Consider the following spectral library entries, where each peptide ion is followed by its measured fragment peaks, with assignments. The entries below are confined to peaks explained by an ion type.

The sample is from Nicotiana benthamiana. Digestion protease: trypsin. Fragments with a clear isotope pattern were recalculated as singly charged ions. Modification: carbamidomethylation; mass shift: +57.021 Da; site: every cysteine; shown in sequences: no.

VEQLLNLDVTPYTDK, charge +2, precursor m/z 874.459
101.071 = 235 (immonium Q)
201.123 = 117 (a2)
214.155 = 78 (int(QL-CO))
229.118 = 195 (b2)
242.150 = 92 (int(QL))
258.108 = 104 (int(EQ))
262.139 = 51 (y2)
353.182 = 85 (int(EQL-H2O))
355.234 = 47 (int(QLL))
357.177 = 730 (b3)
363.188 = 129 (y3)
371.192 = 83 (int(EQL))
442.265 = 81 (a4)
452.250 = 49 (b4-H2O)
470.261 = 336 (b4)
477.198 = 64 (int(PYTD))
484.277 = 61 (int(EQLL))
555.352 = 50 (a5)
565.334 = 48 (b5-H2O)
583.345 = 106 (b5)
605.292 = 60 (y5-H2O)
623.303 = 916 (y5)
680.367 = 56 (b6-NH3)
697.387 = 72 (b6)
724.350 = 399 (y6)
810.473 = 95 (b7)
823.418 = 216 (y7)
938.446 = 583 (y8)
1051.529 = 394 (y9)
1148.551 = 106 (y10-NH3)
1165.572 = 1000 (y10)
1278.656 = 680 (y11)
1391.741 = 313 (y12)
1501.786 = 156 (y13-H2O)
Assignment confidence: 0.99

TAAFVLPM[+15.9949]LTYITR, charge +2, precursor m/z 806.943
120.081 = 107 (immonium F)
136.076 = 42 (immonium Y)
145.097 = 40 (a2)
173.092 = 138 (b2)
175.118 = 48 (y1)
219.113 = 45 (int(AF))
219.150 = 26 (int(FV-CO))
244.129 = 237 (b3)
247.145 = 40 (int(FV))
290.151 = 28 (int(AAF))
318.181 = 58 (int(AFV))
363.202 = 76 (a4)
373.189 = 45 (b4-H2O)
389.219 = 25 (int(AAFV))
391.198 = 153 (b4)
462.273 = 74 (a5)
472.255 = 81 (b5-H2O)
490.266 = 154 (b5)
562.313 = 55 (y9++)
585.342 = 44 (b6-H2O)
653.367 = 27 (y5)
946.535 = 516 (y8-CH4SO)
1010.533 = 1000 (y8)
1059.615 = 215 (y9-CH4SO)
1123.618 = 332 (y9)
1158.690 = 101 (y10-CH4SO)
1222.688 = 183 (y10)
1369.756 = 50 (y11)
Assignment confidence: 0.99

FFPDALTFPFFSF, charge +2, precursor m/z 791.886
120.081 = 1000 (immonium F)
166.086 = 347 (y1)
213.087 = 47 (int(PD))
217.134 = 161 (int(FP-CO))
235.108 = 201 (y2-H2O)
245.128 = 308 (int(FP))
253.118 = 528 (y2)
267.149 = 257 (a2)
284.124 = 217 (int(PDA))
295.144 = 148 (b2)
382.176 = 53 (y3-H2O)
392.197 = 228 (b3)
397.209 = 108 (int(PDAL))
400.186 = 90 (y3)
479.229 = 91 (int(PFFS))
498.254 = 99 (int(PDALT))
539.266 = 72 (int(FPFF))
626.298 = 85 (y5-H2O)
644.312 = 558 (y5)
691.345 = 56 (b6)
774.382 = 94 (b7-H2O)
921.449 = 90 (b8-H2O)
939.459 = 113 (b8)
1018.508 = 45 (b9-H2O)
1036.515 = 50 (b9)
Assignment confidence: 0.99

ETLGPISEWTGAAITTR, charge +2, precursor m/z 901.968
127.086 = 37 (int(GP-CO))
155.081 = 77 (int(GP))
175.119 = 73 (y1)
183.149 = 213 (int(PI-CO))
211.144 = 50 (int(PI))
213.087 = 96 (b2-H2O)
231.097 = 75 (b2)
268.165 = 79 (int(LGP))
298.176 = 46 (int(PIS))
326.171 = 101 (b3-H2O)
377.214 = 161 (y3)
383.192 = 83 (b4-H2O)
490.298 = 71 (y4)
561.336 = 88 (y5)
593.330 = 97 (b6-H2O)
632.372 = 48 (y6)
680.362 = 38 (b7-H2O)
689.394 = 276 (y7)
790.442 = 384 (y8)
809.400 = 35 (b8-H2O)
976.520 = 590 (y9)
1105.562 = 375 (y10)
1174.582 = 72 (y11-H2O)
1192.595 = 1000 (y11)
1305.681 = 83 (y12)
1384.724 = 49 (y13-H2O)
1402.732 = 671 (y13)
1441.739 = 39 (y14-H2O)
1459.753 = 435 (y14)
1572.837 = 116 (y15)
Assignment confidence: 0.99

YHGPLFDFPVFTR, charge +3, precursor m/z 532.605
110.071 = 42 (immonium H)
120.081 = 773 (immonium F)
136.076 = 57 (immonium Y)
169.134 = 165 (int(PV-CO))
175.119 = 90 (y1)
197.128 = 78 (int(PV))
263.103 = 48 (int(FD))
301.129 = 84 (b2)
358.152 = 50 (b3)
423.235 = 231 (y3)
522.304 = 254 (y4)
568.288 = 101 (b5)
619.356 = 1000 (y5)
687.361 = 39 (a6)
715.355 = 63 (b6)
766.428 = 58 (y6)
830.382 = 288 (b7)
881.451 = 43 (y7)
949.456 = 35 (a8)
977.452 = 102 (b8)
Assignment confidence: 0.99